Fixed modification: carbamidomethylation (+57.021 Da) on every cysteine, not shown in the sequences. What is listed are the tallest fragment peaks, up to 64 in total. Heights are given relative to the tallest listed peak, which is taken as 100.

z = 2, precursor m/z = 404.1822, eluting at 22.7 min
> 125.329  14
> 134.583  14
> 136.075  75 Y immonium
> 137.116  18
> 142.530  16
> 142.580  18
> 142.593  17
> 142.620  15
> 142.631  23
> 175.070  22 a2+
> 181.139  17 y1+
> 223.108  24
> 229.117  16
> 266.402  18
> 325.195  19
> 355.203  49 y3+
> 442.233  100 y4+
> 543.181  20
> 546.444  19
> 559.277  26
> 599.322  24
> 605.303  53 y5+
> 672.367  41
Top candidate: DSYSSSR[Label:13C(6)] (high, 99%)
Modifications: a heavy SILAC label on R7
Calculated mass: 806.3502 Da
Matched intensity: 48%
Precursor neutral mass: 806.350 Da
Order taken from the database: D1-S2

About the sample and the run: Sample: Homo sapiens. Recorded for this sample: strain: HEK293T; material: cells; extract: FLAG pull-down of PP7-tagged RNA. Peptides were produced with trypsin as the protease. The measurements used Orbitrap Fusion as the mass spectrometer and HCD for fragmentation.